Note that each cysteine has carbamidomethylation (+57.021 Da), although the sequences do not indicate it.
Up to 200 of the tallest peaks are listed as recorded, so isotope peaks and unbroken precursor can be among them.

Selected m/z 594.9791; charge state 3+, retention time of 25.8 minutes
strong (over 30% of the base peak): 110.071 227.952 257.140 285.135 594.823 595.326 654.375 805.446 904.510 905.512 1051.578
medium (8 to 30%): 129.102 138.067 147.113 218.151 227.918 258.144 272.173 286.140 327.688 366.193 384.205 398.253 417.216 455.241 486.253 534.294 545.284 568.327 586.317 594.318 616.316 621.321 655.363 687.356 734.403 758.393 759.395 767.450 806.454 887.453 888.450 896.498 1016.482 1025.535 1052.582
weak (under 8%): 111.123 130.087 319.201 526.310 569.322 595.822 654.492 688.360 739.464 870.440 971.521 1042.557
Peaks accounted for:
mz,ion
417.216,y3
545.284,y4
616.316,y5
687.356,y6
758.393,y7
887.453,y8
1016.482,y9
398.253,b3
526.310,b4
654.375,b5
327.688,b5++
767.450,b6
896.498,b7
1025.535,b8
739.464,a6
688.360,y6 13C
759.395,y7 13C
888.450,y8 13C
Best candidate: RLQQQLEEAAAQNQR (very high)
Modified residues: none; Calculated mass: 1781.9133 Da; Backbone bonds with an ion: 10 of 14; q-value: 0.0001; Measured neutral mass: 1781.915 Da
Apparently also in the isolation window: HFVALSTNTAK (2+, m/z 594.82): y1 147.113, y2 218.151, b2 285.135, y3 319.201, b3 384.205, b4 455.241, y5 534.294, b5 568.327, y6 621.321, b6 655.363, y7 734.403, y8 805.446, y9 904.510, y10 1051.578

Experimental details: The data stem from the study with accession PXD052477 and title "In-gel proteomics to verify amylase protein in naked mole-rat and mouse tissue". The study's record names Mus musculus and Heterocephalus glaber. Recorded for this sample: extract: in-gel tryptic digest. Proteolysis was carried out with trypsin. Run on Orbitrap Exploris 480, fragmented with HCD.